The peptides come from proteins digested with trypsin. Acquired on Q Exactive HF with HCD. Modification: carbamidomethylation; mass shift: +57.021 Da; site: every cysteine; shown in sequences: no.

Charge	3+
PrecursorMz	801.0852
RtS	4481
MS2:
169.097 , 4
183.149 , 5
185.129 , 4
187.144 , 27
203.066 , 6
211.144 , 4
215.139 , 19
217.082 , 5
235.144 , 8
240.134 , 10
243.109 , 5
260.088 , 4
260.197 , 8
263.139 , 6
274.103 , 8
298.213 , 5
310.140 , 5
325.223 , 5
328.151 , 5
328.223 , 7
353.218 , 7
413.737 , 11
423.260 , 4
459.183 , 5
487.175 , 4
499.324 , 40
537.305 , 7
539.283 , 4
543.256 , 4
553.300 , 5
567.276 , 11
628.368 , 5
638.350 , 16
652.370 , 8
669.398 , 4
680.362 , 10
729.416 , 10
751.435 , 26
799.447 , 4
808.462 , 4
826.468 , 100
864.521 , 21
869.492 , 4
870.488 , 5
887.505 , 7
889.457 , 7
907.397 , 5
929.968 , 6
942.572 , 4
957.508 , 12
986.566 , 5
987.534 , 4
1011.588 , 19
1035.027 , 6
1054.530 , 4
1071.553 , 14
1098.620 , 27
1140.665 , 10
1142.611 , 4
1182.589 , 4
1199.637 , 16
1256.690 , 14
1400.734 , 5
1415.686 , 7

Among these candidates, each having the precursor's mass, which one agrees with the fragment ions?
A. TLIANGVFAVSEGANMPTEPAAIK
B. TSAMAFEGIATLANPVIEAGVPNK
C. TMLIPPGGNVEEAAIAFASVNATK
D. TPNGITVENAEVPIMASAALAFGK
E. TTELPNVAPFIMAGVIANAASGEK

Best fit: A
Matched b and y ions stand at 14 for A, 1 for B, 0 for C, 1 for D and 0 for E.

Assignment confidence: 0.99
Assignments:
169.097	int PA
185.129	int IA
187.144	a2
215.139	b2
217.082	int SE
240.134	int PAA
243.109	int ANG
260.197	y2
274.103	int SEG
298.213	int LIA
310.140	int PTE-H2O
328.151	int PTE
328.223	b3
353.218	int PAAI
413.737	y8++
499.324	y5
553.300	b6-NH3
567.276	int PTEPAA
628.368	y6
652.370	b7-NH3
669.398	b7
729.416	y7
808.462	y8-H2O
826.468	y8
869.492	b9-H2O
887.505	b9
957.508	y9
986.566	b10
1054.530	y10-NH3
1071.553	y10
1182.589	y12-NH3
1415.686	y14